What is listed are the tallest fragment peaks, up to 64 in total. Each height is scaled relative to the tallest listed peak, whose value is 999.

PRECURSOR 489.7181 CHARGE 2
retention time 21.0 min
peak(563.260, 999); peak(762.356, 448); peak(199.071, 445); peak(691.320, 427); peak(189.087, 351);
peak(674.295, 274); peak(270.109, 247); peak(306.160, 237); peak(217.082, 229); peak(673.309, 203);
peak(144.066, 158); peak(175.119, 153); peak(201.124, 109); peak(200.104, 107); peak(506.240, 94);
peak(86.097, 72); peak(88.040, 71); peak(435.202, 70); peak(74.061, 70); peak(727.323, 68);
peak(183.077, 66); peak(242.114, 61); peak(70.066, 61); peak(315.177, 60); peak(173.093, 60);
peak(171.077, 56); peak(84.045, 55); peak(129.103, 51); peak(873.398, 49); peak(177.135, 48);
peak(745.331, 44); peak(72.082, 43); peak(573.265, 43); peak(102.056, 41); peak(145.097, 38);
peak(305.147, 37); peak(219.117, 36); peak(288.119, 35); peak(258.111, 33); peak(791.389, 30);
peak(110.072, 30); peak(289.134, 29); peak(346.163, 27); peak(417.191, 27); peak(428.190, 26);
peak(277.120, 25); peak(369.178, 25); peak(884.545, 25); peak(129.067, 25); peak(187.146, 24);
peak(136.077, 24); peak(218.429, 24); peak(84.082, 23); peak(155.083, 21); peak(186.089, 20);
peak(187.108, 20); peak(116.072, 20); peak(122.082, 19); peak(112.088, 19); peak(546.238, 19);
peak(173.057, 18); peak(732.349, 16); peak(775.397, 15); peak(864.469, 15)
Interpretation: DTAQGAEMR [99%]
Mods: none; Elemental formula: C37H63N13O16S; Calculated mass: 977.4236 Da; Mass error: -2.0 ppm; Share of listed intensity explained: 78%; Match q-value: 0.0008; Protein's organism: Homo sapiens; Precursor neutral mass: 977.422 Da; Order taken from the database: D1-T2
Fragment matches: y1 +R at 175.119 | y2 +M at 306.160 | y3 +E at 435.202 | y4 +A at 506.240 | y5 +G at 563.260 | y6 +Q at 691.320 | y6(2+) at 346.163 | y7 +A at 762.356 | b2 +DT at 217.082 | b3 +A at 288.119 | y2-NH3 at 289.134 | y3-H2O at 417.191 | y5-NH3 at 546.238 | y6-H2O at 673.309 | y6-NH3 at 674.295 | y7-NH3 at 745.331 | b2-H2O at 199.071 | b3-H2O at 270.109 | a1 at 88.040 | a2 at 189.087 | int(GA) at 129.067 | int(TA-CO) at 145.097 | int(TA-H2O) at 155.083 | int(TA) at 173.093 | int(QG) at 186.089 | int(AQ) at 200.104 | int(GAE) at 258.111 | imm. T at 74.061 | imm. E-H2O at 84.045 | imm. E at 102.056 | imm. R-NH3 at 112.088

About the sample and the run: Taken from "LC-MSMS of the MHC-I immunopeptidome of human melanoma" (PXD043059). The material is from Homo sapiens. Conditions of this sample: extract: MHC class I immunoprecipitated peptides. No protease step here; the peptides were measured undigested. Analysis was carried out on orbitrap.